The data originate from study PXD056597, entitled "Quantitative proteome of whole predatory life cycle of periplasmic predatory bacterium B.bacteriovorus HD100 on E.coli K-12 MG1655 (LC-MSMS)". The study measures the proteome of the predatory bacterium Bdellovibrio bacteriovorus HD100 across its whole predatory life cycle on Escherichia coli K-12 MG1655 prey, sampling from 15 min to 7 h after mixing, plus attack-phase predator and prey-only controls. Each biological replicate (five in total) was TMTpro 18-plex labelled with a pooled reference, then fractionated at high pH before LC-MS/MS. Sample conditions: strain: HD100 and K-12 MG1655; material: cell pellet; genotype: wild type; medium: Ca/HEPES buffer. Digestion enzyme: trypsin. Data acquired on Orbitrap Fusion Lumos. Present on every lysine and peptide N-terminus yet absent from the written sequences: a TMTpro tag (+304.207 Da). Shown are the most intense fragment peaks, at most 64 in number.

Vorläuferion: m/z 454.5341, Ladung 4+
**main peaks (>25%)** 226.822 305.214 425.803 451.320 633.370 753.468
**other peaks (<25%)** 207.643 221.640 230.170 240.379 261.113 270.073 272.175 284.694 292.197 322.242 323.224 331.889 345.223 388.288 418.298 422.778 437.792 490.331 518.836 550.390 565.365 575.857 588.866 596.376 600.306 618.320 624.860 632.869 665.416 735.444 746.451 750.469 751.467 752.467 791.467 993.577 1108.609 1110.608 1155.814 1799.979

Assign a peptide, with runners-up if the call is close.
IKEGNDVK - 0.99

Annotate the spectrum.
y1 451.320
b6²⁺ 633.370
b2²⁺ 425.803
tag ion 305.214
b5²⁺ 575.857
b4²⁺ 518.836
b1 418.298
y2 550.390
y3 665.416
b6-NH3²⁺ 624.860

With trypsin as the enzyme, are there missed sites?
After K2; 1 in total.

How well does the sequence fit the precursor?
The expected m/z is 454.5344, making the error -0.6 ppm.